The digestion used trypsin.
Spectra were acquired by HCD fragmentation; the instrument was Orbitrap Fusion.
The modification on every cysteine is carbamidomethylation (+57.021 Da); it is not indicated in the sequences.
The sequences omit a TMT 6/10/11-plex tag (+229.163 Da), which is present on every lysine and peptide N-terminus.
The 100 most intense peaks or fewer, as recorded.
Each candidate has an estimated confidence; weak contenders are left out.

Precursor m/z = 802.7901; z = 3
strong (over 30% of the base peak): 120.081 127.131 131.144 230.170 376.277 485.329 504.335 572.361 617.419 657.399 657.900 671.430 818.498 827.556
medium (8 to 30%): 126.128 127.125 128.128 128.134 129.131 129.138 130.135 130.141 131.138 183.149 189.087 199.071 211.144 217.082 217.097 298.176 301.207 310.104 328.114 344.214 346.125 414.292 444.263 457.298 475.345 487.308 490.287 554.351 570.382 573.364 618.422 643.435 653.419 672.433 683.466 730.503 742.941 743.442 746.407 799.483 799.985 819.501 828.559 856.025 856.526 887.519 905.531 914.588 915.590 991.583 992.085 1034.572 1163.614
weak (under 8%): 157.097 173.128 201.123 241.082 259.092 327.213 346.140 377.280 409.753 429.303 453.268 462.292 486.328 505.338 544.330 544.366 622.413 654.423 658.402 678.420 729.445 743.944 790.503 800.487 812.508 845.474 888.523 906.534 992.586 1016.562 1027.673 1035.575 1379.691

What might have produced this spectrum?
ALASVFSEESELSPLLQK [almost certain, 99%]

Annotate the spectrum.
120.081 imm F; 126.128 tag reporter; 127.125 tag reporter; 127.131 tag reporter; 128.128 tag reporter; 128.134 tag reporter; 129.131 tag reporter; 129.138 tag reporter; 130.135 tag reporter; 130.141 tag reporter; 131.138 tag reporter; 131.144 tag reporter; 173.128 internal LS-CO; 183.149 internal PL-CO; 189.087 internal SE-CO; 199.071 internal SE-H2O; 201.123 internal LS; 211.144 internal PL; 217.082 internal SE; 230.170 whole tag; 241.082 internal EE-H2O; 259.092 internal EE; 298.176 internal LSP; 301.207 b1; 328.114 internal SEE-H2O; 346.125 internal SEE; 376.277 y1; 377.280 y1 isotope; 414.292 b2; 485.329 b3; 486.328 y2-H2O; 487.308 y2-NH3; 504.335 y2; 505.338 y2 isotope; 544.366 a4; 554.351 b4-H2O; 572.361 b4; 573.364 b4 isotope; 617.419 y3; 618.422 y3 isotope; 643.435 a5; 653.419 b5-H2O; 654.423 b5-H2O isotope; 671.430 b5; 672.433 b5 isotope; 730.503 y4; 790.503 a6; 818.498 b6; 819.501 b6 isotope; 827.556 y5; 828.559 y5 isotope; 887.519 b7-H2O; 888.523 b7-H2O isotope; 905.531 b7; 906.534 b7 isotope; 914.588 y6; 915.590 y6 isotope; 1016.562 b8-H2O; 1027.673 y7; 1034.572 b8; 1035.575 b8 isotope; 1163.614 b9; 1379.691 b11

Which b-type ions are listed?
b1, b2, b3, b4, b5, b6, b7, b8, b9 and b11.

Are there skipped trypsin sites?
Count: 0.